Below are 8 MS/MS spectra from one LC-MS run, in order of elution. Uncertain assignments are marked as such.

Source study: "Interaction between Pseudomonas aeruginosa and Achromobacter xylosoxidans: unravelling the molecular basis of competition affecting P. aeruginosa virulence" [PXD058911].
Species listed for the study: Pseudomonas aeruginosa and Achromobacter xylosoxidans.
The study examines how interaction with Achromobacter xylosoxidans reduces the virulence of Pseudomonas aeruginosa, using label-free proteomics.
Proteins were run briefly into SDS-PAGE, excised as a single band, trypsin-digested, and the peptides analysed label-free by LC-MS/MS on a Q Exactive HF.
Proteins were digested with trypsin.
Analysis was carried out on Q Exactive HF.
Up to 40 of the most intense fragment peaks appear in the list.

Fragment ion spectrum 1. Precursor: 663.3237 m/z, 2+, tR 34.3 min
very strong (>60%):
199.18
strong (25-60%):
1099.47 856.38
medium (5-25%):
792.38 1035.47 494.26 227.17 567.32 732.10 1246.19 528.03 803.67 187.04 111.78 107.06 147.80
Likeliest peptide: LIDQGM(+15.99)SAAFEK, probability 0.90
Share of listed intensity explained: 70%
Protein match: Secreted exoenzyme S (exoS, G3XDA1)
Fragment matches: 199.18 (a2); 1099.47 (y10); 856.38 (y8); 792.38 (y8-CH4SO); 1035.47 (y10-CH4SO); 494.26 (y4); 227.17 (b2)

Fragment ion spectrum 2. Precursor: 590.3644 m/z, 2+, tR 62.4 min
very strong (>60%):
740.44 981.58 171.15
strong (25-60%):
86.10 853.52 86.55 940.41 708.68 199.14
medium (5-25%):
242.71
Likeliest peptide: VVGALGQILGPR, probability 0.90
Share of listed intensity explained: 76%
Protein match: Large ribosomal subunit protein uL1 (rplA, A0A179T6S2)
Fragment matches: 740.44 (y7); 981.58 (y10); 171.15 (a2); 86.10 (immonium L/I); 853.52 (y8); 199.14 (b2)

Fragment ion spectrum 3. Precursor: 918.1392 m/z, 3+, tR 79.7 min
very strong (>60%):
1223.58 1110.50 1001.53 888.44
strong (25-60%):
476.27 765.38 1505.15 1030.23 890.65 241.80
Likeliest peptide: KAM(+15.99)LEDIAILTGGTVISEETGMSLEK, probability 0.60
Fragment matches: 1223.58 (y11); 1110.50 (y10); 1001.53 (b9); 888.44 (b8); 476.27 (y4); 765.38 (y7)

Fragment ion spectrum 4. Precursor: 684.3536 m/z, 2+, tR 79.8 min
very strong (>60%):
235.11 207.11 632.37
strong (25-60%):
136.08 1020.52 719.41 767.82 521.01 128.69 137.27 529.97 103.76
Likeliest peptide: YAIDWSPFLGAK, probability 0.90
Share of listed intensity explained: 67%
Fragment matches: 235.11 (b2); 207.11 (a2); 632.37 (y6); 136.08 (immonium Y); 1020.52 (y9); 719.41 (y7)

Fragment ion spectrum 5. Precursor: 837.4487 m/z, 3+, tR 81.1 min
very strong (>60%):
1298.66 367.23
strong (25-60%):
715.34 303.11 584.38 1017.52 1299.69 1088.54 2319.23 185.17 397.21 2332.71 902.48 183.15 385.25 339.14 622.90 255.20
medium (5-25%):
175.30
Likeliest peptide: LVATIPAAEAFQPLADSAC(+57.02)PLVQK, probability 0.90
Share of listed intensity explained: 55%
Fragment matches: 1298.66 (y12); 367.23 (b4-H2O); 584.38 (y5); 1017.52 (y9); 1088.54 (y10); 185.17 (a2); 397.21 (internal-PLAD); 902.48 (y8); 385.25 (b4)

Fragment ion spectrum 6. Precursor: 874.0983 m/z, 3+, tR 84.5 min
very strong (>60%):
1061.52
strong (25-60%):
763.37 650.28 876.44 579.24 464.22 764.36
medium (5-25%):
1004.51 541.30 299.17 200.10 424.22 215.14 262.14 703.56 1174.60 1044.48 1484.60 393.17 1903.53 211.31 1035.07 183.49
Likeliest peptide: EIAQVGSISANSDSSIGQIIADAMDK, probability 0.90
Share of listed intensity explained: 80%
Protein match: Chaperonin GroEL (groL, A0A0X8P2I1)
Fragment matches: 1061.52 (y10); 763.37 (y7); 650.28 (y6); 876.44 (y8); 579.24 (y5); 464.22 (y4); 1004.51 (y9); 541.30 (b5); 299.17 (internal-AQV); 200.10 (internal-AQ); 424.22 (b4-H2O); 215.14 (a2); 262.14 (y2); 1174.60 (y11); 393.17 (y3)

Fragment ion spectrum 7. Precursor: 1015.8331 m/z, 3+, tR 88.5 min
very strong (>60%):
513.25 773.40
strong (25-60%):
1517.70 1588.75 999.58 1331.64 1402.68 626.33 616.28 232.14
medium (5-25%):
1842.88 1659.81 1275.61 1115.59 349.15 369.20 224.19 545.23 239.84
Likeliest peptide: AVSNFNVADGIVQAAADAGC(+57.02)DLIFIGSHGR, probability 0.90
Share of listed intensity explained: 81%
Fragment matches: 513.25 (y5); 773.40 (y7); 1517.70 (y14); 1588.75 (y15); 999.58 (y9); 1331.64 (y12); 1402.68 (y13); 626.33 (y6); 616.28 (b6-NH3); 232.14 (y2); 1659.81 (y16); 349.15 (internal-SNF); 369.20 (y3)

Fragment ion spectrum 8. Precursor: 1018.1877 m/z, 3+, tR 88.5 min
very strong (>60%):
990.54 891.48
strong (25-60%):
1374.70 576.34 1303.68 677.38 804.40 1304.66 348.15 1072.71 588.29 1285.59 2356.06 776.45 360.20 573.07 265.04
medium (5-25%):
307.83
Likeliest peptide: AAEFSAGAVIAVESVFEAGQQVDVTGTTIGK, probability 0.50; AAEFAAGSVIAVESVFEAGQQVDVTGTTIGK, probability 0.35
More than one peptide fits the precursor and some of the fragments.
Fragment matches, assuming the first: 990.54 (y10); 891.48 (y9); 1374.70 (y14); 576.34 (y6); 1303.68 (b14); 677.38 (y7); 804.40 (b9); 348.15 (internal-AEF); 776.45 (y8)